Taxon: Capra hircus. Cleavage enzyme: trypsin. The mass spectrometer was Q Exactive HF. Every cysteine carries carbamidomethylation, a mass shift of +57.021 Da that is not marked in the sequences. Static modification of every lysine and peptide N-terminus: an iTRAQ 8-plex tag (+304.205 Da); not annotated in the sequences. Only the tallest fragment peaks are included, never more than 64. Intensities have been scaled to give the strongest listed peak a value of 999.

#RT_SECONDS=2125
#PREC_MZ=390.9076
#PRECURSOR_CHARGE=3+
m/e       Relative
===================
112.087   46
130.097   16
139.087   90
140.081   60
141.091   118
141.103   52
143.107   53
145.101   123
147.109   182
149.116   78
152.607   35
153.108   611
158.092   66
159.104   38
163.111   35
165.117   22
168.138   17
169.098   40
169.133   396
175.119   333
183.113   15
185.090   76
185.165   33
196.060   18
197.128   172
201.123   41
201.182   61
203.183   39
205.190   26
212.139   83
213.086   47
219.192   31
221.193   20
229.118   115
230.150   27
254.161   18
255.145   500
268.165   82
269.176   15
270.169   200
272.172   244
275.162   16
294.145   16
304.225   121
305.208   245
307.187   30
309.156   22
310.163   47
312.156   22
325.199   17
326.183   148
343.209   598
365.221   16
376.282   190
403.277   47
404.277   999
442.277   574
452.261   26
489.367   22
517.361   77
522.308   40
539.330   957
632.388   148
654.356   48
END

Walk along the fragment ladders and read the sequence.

The neutral mass calculated from the precursor m/z 390.9076 and charge 3+ is 1169.701 Da.

y series (read from the C-terminus; start 19.018, water plus a proton):
y1 175.119: +156.101 = R
y2 272.172: +97.053 = P
y3 343.209: +71.037 = A
y4 442.277: +99.068 = V
y5 539.330: +97.053 = P
y6 654.356: +115.026 = D
Step from the last y ion to MH+: 516.35 = perhaps L/I + V, after taking off the terminal +304.21 (order unknown)

The b series goes from the N-terminus, and its starting value is a proton (1.007):
b1 404.277: +403.270 = V with the terminal +304.21
b2 517.361: +113.084 = L/I
b3 632.388: +115.027 = D

The peptide VIDPVAPR is the match, with a theoretical mass of 1169.708 Da. The steps do not tell L from I, so the letters chosen there are not shown by the ladders.

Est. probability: 0.99
Peak identities: 175.12 (y1) | 272.17 (y2) | 343.21 (y3) | 442.28 (y4) | 539.33 (y5) | 270.17 (y5^2) | 654.36 (y6) | 404.28 (b1) | 517.36 (b2) | 632.39 (b3) | 158.09 (y1-17) | 254.16 (y2-18) | 255.15 (y2-17) | 325.20 (y3-18) | 326.18 (y3-17) | 522.31 (y5-17) | 376.28 (a1) | 489.37 (a2) | 141.10 (int. AP-28) | 169.10 (int. AP) | 169.13 (int. PV-28) | 185.09 (int. DP-28) | 197.13 (int. PV) | 201.12 (int. ID-28) | 213.09 (int. DP) | 229.12 (int. ID) | 268.17 (int. PVA) | 312.16 (int. DPV) | 112.09 (Imm-R-17)